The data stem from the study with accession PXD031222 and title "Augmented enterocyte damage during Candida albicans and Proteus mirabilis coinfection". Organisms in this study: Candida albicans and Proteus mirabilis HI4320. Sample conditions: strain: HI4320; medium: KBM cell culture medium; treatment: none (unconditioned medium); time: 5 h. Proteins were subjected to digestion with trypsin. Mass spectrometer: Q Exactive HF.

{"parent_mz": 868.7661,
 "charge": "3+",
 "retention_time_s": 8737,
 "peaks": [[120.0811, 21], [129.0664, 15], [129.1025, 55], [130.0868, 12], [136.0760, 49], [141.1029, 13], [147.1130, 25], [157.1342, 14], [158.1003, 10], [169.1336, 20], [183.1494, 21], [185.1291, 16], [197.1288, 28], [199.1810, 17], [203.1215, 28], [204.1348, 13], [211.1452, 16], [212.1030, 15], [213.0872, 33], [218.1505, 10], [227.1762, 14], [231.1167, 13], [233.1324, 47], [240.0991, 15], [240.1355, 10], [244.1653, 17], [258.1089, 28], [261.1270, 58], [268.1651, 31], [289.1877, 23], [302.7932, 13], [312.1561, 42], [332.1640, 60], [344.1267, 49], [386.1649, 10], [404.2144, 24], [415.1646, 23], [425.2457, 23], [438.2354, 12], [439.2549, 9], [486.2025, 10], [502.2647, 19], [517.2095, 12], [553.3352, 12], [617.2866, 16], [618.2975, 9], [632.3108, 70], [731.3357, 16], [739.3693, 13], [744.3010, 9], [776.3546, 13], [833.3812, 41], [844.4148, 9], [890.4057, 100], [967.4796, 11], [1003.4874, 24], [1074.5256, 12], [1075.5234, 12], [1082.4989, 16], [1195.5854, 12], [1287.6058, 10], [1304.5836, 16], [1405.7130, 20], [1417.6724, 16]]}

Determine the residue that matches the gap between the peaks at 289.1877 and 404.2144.
A gap of 115.0267 fits aspartate (D), residue mass 115.0269.

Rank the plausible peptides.
GAEQMNSFKPDVIIALGGGSPMDAAK [99%]

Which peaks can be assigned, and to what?
y_1 (147.1130), y_2 (218.1505), y_3 (289.1877), y_4 (404.2144), y_6 (632.3108), y_8 (776.3546), y_9 (833.3812), y_10 (890.4057), y_11 (1003.4874), y_12 (1074.5256), b_2 (129.0664), b_3 (258.1089), b_4 (386.1649), b_5 (517.2095), b_12 (1304.5836), b_13 (1417.6724), y_1-H2O (129.1025), y_1-NH3 (130.0868), b_3-H2O (240.0991), int. PDV (312.1561), int. PMD (344.1267), int. PMDA (415.1646), int. PMDAA (486.2025), immonium F (120.0811), y_12+i (1075.5234)

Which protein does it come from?
Aldehyde-alcohol dehydrogenase (adhE, B4EXR9, Proteus mirabilis), residues 528 to 553.

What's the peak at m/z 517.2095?
What appears at m/z 517.2095 is b_5, namely the first 5 residues (GAEQM), charge 1+.

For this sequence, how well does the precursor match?
The expected m/z is 868.7647, making the error +1.6 ppm.